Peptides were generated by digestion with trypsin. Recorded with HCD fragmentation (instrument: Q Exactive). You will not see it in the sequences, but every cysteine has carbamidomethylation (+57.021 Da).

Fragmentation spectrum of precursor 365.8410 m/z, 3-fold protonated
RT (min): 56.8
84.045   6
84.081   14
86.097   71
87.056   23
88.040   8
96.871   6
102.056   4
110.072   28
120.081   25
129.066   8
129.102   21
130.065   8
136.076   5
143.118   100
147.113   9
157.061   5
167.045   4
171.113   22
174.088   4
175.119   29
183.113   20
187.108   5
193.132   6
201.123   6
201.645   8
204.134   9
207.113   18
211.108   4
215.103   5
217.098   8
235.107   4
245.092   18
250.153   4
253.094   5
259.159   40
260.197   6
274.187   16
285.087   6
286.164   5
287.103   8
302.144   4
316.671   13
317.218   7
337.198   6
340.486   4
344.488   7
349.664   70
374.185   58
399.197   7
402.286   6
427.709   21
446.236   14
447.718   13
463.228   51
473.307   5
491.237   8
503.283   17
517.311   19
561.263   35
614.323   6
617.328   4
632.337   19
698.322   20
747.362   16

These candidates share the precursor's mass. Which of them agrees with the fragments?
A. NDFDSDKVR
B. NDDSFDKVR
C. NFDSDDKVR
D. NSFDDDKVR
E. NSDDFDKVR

D, which is NSFDDDKVR.

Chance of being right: 0.99
Fragment ions: 175.119 (y1) | 274.187 (y2) | 402.286 (y3) | 201.645 (y3^2) | 517.311 (y4) | 259.159 (y4^2) | 632.337 (y5) | 316.671 (y5^2) | 747.362 (y6) | 374.185 (y6^2) | 447.718 (y7^2) | 491.237 (y8^2) | 193.132 (y3-17^2) | 250.153 (y4-18^2) | 614.323 (y5-18) | 87.056 (a1) | 174.088 (a2) | 84.081 (imm. K-17) | 88.040 (imm. D) | 120.081 (imm. F)